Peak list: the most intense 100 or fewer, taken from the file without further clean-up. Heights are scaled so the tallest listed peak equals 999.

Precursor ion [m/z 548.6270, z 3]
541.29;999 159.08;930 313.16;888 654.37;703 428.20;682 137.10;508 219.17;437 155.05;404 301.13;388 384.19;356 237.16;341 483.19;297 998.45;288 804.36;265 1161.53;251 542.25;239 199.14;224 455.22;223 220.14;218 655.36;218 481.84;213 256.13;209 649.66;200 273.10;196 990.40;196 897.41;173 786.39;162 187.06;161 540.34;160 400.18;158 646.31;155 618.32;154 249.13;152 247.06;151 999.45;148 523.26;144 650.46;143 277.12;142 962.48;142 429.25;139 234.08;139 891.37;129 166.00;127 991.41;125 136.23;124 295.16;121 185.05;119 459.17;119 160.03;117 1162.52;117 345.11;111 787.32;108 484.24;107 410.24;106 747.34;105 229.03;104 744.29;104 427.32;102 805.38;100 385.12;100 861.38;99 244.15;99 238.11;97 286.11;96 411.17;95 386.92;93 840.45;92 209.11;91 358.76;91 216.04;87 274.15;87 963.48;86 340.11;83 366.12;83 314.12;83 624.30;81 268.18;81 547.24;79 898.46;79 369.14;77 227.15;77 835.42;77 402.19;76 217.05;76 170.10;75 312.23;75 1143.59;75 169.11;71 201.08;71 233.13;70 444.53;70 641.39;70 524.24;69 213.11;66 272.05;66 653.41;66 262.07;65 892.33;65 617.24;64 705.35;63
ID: VFVHYTGWLLDGTK(+8.01) (confidence 0.99)
Mods: a heavy SILAC label on K14 | Chemical formula: C73[13C]6H114N16[15N]2O20 | Precursor mass error: -0.4 ppm | Protein: Peptidyl-prolyl cis-trans isomerase FKBP4 (FKBP4, Q02790) | Position in protein: 53-66
Interpreted peaks: 137.10 (y1-H2O); 155.05 (y1); 159.08 (W immonium); 219.17 (a2); 247.06 (b2); 256.13 (y2); 295.16 (y3-H2O); 313.16 (y3); 428.20 (y4); 429.25 (y4 isotope); 455.22 (a4); 483.19 (b4); 484.24 (b4 isotope); 523.26 (y5-H2O); 541.29 (y5); 542.25 (y5 isotope); 618.32 (a5); 646.31 (b5); 654.37 (y6); 655.36 (y6 isotope); 747.34 (b6); 786.39 (b7-H2O); 804.36 (b7); 805.38 (b7 isotope); 840.45 (y7); 897.41 (y8); 898.46 (y8 isotope); 990.40 (b8); 991.41 (b8 isotope); 998.45 (y9); 999.45 (y9 isotope); 1143.59 (y10-H2O); 1161.53 (y10); 1162.52 (y10 isotope)

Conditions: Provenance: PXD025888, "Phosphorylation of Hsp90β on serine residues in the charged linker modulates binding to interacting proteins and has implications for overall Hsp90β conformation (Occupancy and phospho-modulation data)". The analysed material came from Homo sapiens. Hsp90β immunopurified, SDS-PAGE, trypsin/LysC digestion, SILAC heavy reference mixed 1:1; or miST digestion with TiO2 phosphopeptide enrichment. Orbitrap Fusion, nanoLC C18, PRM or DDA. Spectrometer: Orbitrap Fusion. The fragment scans are low resolution (about ±0.5 m/z).